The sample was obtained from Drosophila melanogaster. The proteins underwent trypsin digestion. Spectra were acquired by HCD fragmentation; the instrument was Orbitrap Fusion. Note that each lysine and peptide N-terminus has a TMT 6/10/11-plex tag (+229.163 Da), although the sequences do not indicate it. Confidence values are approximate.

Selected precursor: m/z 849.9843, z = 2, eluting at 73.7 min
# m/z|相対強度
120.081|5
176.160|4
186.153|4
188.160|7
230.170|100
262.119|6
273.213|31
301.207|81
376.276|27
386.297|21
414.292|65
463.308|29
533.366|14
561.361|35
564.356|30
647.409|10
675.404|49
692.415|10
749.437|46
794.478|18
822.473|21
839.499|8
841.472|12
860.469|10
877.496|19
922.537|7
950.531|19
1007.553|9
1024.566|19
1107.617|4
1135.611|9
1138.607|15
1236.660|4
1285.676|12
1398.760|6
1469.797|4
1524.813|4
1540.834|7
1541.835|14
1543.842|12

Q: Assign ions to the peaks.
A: 376.276 [y1]; 463.308 [y2]; 564.356 [y3]; 692.415 [y4]; 749.437 [y5]; 877.496 [y6]; 1024.566 [y7]; 1138.607 [y8]; 1285.676 [y9]; 1398.760 [y10]; 301.207 [b1]; 414.292 [b2]; 561.361 [b3]; 675.404 [b4]; 822.473 [b5]; 950.531 [b6]; 1007.553 [b7]; 1135.611 [b8]; 1236.660 [b9]; 860.469 [y6-17]; 273.213 [a1]; 386.297 [a2]; 533.366 [a3]; 647.409 [a4]; 794.478 [a5]; 922.537 [a6]; 1107.617 [a8]; 841.472 [p-17^2]; 262.119 [int(FN)]; 120.081 [imm F]; 230.170 [whole tag]

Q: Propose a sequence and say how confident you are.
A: ALFNFQGQTSK
Confidence in the match: 0.99

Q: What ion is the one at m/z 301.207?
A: The peak at m/z 301.207 is the ion b1, which here means the first residue (A), charge 1+.

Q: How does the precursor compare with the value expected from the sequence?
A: +2.0 ppm, based on a calculated m/z of 849.9826.

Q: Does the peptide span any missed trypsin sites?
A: The peptide contains none.

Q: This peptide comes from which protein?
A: CAP, isoform AC (CAP, A0A6M3QH40), residues 2318 to 2328 (not unique: other genes encoding it, 1).